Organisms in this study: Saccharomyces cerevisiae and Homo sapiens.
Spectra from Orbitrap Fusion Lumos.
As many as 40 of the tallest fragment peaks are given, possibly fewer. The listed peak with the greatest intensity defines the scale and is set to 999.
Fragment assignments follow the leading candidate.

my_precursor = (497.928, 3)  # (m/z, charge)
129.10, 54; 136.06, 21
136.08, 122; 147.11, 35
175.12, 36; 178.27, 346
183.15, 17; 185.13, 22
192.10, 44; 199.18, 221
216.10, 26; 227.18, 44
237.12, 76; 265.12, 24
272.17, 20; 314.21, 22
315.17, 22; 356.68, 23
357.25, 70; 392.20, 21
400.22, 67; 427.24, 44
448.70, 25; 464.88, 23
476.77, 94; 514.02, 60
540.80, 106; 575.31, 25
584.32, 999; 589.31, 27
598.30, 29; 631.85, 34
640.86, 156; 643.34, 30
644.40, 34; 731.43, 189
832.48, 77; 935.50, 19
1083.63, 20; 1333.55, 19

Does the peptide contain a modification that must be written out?
Yes, it bears phosphorylation on S11.

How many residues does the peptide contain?
Residues: 12.

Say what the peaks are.
y1 175.12
a2 199.18
internal SQ 216.10
b2 227.18
b3 314.21
internal SQV 315.17
y7-98^2+ 427.24
y8-98^2+ 476.77
y9-98^2+ 540.80
y10-98^2+ 584.32
y5-98 598.30
y11-98^2+ 640.86

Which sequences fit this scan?
LLSQVVRPQES[Phospho]R
Assignment confidence: almost certain

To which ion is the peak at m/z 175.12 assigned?
Peak m/z 175.12 -> y1: the last residue (R), charge 1+.

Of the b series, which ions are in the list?
b2 and b3.